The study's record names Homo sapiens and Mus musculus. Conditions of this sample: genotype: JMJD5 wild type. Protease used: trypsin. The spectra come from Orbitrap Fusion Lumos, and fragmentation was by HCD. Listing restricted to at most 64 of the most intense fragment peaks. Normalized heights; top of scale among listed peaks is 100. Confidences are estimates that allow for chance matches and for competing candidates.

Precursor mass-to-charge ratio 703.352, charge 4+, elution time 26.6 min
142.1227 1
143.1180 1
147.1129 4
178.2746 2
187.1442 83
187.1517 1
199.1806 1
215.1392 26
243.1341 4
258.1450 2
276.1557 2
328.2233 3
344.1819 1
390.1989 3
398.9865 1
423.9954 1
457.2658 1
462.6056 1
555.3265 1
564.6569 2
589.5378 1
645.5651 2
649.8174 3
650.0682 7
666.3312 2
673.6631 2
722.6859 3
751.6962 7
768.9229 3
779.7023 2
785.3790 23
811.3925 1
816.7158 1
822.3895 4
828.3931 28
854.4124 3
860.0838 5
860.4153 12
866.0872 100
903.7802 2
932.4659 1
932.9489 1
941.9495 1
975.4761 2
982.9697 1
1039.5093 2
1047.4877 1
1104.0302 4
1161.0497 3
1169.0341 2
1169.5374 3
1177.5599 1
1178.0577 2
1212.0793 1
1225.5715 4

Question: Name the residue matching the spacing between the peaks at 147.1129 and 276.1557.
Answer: The gap is 129.0428, which matches glutamate (E), residue mass 129.0426.

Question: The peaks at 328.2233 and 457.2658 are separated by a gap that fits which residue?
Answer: Subtraction gives 129.0425, which matches the residue mass of glutamate (E) (129.0426).

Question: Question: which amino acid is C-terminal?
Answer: That is lysine (K).

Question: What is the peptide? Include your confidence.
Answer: TILETSFHQHRERAEQLSQENEK (near certain)

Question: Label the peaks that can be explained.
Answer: 147.1129 -> y1 | 187.1442 -> a2 | 215.1392 -> b2 | 243.1341 -> LE internal | 258.1450 -> y2-H2O | 276.1557 -> y2 | 328.2233 -> b3 | 344.1819 -> LET internal | 390.1989 -> y3 | 457.2658 -> b4 | 649.8174 -> y21++++ | 650.0682 -> y21++++ 13C | 666.3312 -> y11++ | 673.6631 -> y16+++ | 722.6859 -> y17+++ | 751.6962 -> y18+++ | 785.3790 -> y19+++ | 828.3931 -> y20+++ | 866.0872 -> y21+++ | 903.7802 -> y22+++ | 932.9489 -> y15-NH3++ | 975.4761 -> y8 | 1177.5599 -> y19++ | 1178.0577 -> y19++ 13C